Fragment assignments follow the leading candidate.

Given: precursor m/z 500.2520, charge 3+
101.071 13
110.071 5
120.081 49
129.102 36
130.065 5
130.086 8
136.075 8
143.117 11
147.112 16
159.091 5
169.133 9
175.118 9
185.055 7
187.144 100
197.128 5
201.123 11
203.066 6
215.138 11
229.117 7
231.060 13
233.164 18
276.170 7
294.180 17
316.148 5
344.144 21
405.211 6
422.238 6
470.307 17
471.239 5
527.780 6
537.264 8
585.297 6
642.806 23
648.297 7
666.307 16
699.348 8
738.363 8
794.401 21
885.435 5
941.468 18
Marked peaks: 147.112 y1; 294.180 y2; 422.238 y3; 537.264 y4; 666.307 y5; 794.401 y6; 941.468 y7; 471.239 y7²⁺; 527.780 y8²⁺; 585.297 y9²⁺; 642.806 y10²⁺; 699.348 y11²⁺; 215.138 b2; 129.102 y1-H2O; 130.086 y1-NH3; 276.170 y2-H2O; 405.211 y3-NH3; 648.297 y5-H2O; 197.128 b2-H2O; 187.144 a2; 201.123 int LD-CO; 203.066 int DD-CO; 229.117 int LD; 231.060 int DD; 344.144 int LDD; 101.071 imm(Q); 120.081 imm(F)
Matches:
- TLDDLFKEDQFK, very high, 99%
Modified residues: none
Formula: C68H103N15O23
Monoisotopic mass: 1497.7351 Da
Bond coverage: 11 of 11
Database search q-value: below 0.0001
Protein match: procollagen-proline 3-dioxygenase (LOC116308765, A0A6P8J5V7)
Position in protein: 427-438
Measured neutral mass: 1497.734 Da
Residues whose order the peaks leave open: none

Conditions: Taxonomy: Actinia fragacea. The digestion used trypsin. The instrument was Q Exactive HF.